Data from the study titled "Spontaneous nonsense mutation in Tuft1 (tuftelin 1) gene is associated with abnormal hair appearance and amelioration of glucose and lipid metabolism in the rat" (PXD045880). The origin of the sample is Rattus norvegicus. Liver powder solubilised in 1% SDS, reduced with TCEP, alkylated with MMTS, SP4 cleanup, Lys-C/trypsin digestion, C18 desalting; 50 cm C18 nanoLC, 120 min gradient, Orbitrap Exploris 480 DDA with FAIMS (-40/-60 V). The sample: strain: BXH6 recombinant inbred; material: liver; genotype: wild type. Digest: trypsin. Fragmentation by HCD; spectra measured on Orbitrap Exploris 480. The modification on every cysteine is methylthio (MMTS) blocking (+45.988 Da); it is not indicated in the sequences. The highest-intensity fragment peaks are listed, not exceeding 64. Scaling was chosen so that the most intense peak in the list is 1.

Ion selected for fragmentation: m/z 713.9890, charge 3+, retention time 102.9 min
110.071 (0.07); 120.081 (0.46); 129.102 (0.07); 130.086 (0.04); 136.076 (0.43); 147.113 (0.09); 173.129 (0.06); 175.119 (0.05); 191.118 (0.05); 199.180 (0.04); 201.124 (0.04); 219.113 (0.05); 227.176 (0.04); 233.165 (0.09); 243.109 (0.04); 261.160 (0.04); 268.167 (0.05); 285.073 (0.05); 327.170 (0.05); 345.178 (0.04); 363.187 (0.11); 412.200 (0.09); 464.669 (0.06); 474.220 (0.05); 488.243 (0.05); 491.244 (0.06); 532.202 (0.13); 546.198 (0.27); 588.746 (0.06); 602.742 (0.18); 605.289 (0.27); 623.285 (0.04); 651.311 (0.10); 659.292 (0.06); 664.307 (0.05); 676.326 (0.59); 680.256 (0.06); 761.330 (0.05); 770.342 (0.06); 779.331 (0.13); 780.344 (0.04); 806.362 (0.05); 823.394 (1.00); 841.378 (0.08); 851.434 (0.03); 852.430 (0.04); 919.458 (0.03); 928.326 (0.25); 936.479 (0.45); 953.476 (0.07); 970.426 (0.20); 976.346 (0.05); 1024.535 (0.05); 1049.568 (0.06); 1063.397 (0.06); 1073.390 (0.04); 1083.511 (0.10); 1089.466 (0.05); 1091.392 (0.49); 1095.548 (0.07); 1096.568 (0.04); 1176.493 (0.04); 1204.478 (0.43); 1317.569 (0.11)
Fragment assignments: 823.394 [y_7], 676.326 [y_6], 1091.392 [b_9], 120.081 [immonium F], 936.479 [y_8], 136.076 [immonium Y], 1204.478 [b_10], 605.289 [y_5], 546.198 [b_9^2], 928.326 [b_8], 602.742 [b_10^2], 779.331 [b_7], 363.187 [y_3], 1317.569 [b_11], 233.165 [LF-CO internal], 412.200 [y_7^2], 147.113 [y_1], 110.071 [immonium H], 129.102 [y_1-H2O], 173.129 [TV-CO internal], 491.244 [y_4], 1049.568 [y_9], 680.256 [b_6], 464.669 [b_8^2], 1063.397 [a_9], 659.292 [b_11^2], 191.118 [FA-CO internal], 806.362 [y_7-NH3], 664.307 [PNDHTV internal], 219.113 [FA internal], 474.220 [y_4-NH3], 761.330 [b_7-H2O], 199.180 [LL-CO internal], 1073.390 [b_9-H2O], 261.160 [LF internal], 201.124 [TV internal], 227.176 [LL internal], 345.178 [y_3-H2O], 130.086 [y_1-NH3], 243.109 [NQ internal], 919.458 [y_8-NH3]
Interpretation: DPNDHTVCYLLFANQSEK, 99%
Matched intensity: 82%; From protein: NADH-cytochrome b5 reductase 3 (Cyb5r3, P20070); Position in protein: 197-214; Order taken from the database: D1-T6, S16-E17